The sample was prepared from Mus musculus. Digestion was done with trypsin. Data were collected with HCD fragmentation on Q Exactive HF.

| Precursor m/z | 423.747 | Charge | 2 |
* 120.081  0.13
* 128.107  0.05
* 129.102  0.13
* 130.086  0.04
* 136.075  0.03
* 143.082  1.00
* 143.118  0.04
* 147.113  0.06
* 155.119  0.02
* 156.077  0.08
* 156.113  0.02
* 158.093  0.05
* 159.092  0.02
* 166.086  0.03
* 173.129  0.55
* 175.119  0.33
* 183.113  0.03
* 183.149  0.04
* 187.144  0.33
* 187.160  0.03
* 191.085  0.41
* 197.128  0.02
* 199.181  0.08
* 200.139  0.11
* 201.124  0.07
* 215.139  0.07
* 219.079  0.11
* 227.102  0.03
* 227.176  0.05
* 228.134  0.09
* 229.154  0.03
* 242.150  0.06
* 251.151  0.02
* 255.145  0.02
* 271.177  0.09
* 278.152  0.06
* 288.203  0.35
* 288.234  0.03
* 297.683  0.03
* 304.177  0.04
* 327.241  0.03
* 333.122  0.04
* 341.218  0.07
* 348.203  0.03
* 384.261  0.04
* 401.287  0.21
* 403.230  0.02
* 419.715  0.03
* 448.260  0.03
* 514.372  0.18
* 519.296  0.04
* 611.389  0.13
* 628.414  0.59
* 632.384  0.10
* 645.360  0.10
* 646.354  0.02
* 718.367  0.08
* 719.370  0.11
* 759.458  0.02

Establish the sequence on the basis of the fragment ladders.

At charge 2+, a precursor m/z of 423.747 gives a neutral mass of 845.479 Da.

y ions: C-terminus first, starting mass water plus a proton (19.018):
y1 175.119: +156.101 = R
y2 288.203: +113.084 = L/I
y3 401.287: +113.084 = L/I
y4 514.372: +113.085 = L/I
y5 628.414: +114.042 = N
y6 759.458: +131.044 = M
From the last y ion up to MH+: 87.03 = S

b series read N-terminus first; origin at a proton (1.007):
b2 219.079: +218.072 = possibly A + M(+15.99), or M + S
b3 333.122: +114.043 = N

Peptide: SMNLLLR | calculated mass: 845.479 Da. Telling L from I takes more than these masses.

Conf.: 99%
Interpreted peaks:
175.119  y1+
288.203  y2+
401.287  y3+
514.372  y4+
628.414  y5+
759.458  y6+
219.079  b2+
333.122  b3+
158.093  y1-NH3+
271.177  y2-NH3+
384.261  y3-NH3+
611.389  y5-NH3+
191.085  a2+
341.218  NLL internal